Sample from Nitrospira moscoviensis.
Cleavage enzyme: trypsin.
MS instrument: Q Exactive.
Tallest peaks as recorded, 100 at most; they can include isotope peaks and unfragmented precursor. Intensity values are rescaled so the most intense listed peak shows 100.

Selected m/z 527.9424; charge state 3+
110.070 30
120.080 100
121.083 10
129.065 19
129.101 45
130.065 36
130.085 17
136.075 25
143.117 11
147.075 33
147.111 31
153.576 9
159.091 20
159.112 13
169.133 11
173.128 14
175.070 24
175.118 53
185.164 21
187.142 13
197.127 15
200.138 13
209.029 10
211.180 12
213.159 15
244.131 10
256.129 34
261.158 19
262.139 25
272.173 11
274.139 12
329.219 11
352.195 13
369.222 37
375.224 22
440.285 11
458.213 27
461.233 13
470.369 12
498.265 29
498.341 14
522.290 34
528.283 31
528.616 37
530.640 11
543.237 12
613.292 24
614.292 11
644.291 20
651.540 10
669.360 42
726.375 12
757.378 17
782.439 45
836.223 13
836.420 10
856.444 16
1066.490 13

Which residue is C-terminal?
The residue is arginine (R).

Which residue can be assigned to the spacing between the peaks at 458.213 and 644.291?
The gap is 186.078, which matches tryptophan (W), residue mass 186.079.

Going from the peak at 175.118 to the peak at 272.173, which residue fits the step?
Measured gap 97.055 versus residue mass 97.053: a match to proline (P).

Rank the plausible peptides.
RWDWLVIDEPPR - almost certain

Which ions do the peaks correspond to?
175.12 y1; 369.22 y3; 498.27 y4; 458.21 b3; 613.29 y5; 644.29 b4; 159.09 immonium W; 757.38 b5; 856.44 b6; 352.20 y3-NH3; 726.38 y6; 272.17 y2; 614.29 y5 13C
Probably co-isolated: SSVLFFLDK [z=2] - 147.11 y1; 175.07 b2; 262.14 y2; 274.14 b3; 375.22 y3; 522.29 y4; 669.36 y5; 782.44 y6